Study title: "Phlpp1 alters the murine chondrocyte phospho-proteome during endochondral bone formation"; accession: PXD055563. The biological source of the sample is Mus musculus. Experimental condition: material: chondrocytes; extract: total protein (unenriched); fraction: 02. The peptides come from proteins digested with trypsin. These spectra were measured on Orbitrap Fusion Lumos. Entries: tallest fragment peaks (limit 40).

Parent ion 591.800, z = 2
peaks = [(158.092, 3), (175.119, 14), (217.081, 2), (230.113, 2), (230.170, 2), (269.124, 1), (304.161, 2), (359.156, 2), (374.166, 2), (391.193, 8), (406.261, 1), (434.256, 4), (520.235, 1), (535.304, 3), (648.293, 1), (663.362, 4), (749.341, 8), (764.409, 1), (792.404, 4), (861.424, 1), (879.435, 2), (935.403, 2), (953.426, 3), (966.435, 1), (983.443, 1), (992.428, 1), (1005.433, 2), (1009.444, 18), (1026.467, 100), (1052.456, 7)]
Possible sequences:
1) (+304.21)-ETQESER | 99%
Modifications: a TMTpro tag on the N-terminus; Explained intensity: 29%; Cleavages seen: 6 of 6; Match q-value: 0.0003; Residues whose order the peaks leave open: none
What each peak is: 175.119 [y1]; 749.341 [y6]; 391.193 [y3]; 434.256 [b1]; 663.362 [b3]; 792.404 [b4]; 535.304 [b2]; 158.092 [y1-NH3]; 359.156 [int(TQE)]; 879.435 [b5]; 374.166 [y3-NH3]; 304.161 [y2]; 520.235 [y4]; 764.409 [a4]; 861.424 [b5-H2O]; 648.293 [y5]; 406.261 [a1]